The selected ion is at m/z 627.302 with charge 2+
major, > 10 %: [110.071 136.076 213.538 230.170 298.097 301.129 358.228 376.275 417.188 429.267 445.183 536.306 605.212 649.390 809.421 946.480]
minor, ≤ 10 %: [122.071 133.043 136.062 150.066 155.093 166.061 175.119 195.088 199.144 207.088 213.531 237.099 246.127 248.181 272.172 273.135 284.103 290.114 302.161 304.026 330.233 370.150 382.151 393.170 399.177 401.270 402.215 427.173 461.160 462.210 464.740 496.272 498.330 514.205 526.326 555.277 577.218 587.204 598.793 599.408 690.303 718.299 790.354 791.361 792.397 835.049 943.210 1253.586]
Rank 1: GSYHC[Carbamidomethyl]IC[Carbamidomethyl]K[TMT6plex] 99%
Formula: C50[13C]4H85N14[15N]O15S2 | Explained intensity: 77% | Bonds covered: 7 of 7 | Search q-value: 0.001 | From protein: Fibrillin-1 (FBN1, P35555) | Position in protein: 2423-2430 | Measured neutral mass: 1252.589 Da | Residues whose order the peaks leave open: none
Peak labels:
376.28	y1
536.31	y2
649.39	y3
809.42	y4
946.48	y5
555.28	y6(2+)
598.79	y7(2+)
445.18	b4
605.21	b5
718.30	b6
792.40	y4-NH3
290.11	b3-H2O
427.17	b4-H2O
587.20	b5-H2O
417.19	a4
577.22	a5
690.30	a6
273.14	internal YH-CO
298.10	internal HC[Carbamidomethyl]
301.13	internal YH
461.16	internal YHC[Carbamidomethyl]
110.07	imm H
133.04	imm C(cam)
136.08	imm Y
230.17	intact tag

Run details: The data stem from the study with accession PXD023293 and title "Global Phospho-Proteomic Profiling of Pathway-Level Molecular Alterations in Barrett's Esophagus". The sample originates from Homo sapiens. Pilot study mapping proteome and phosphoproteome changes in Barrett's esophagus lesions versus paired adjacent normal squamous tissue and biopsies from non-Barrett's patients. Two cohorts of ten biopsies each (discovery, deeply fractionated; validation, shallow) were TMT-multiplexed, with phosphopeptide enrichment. Enzyme: trypsin. Instrument = Q Exactive HF-X. Where isotope peaks gave a fragment's charge, it was converted to its singly charged m/z.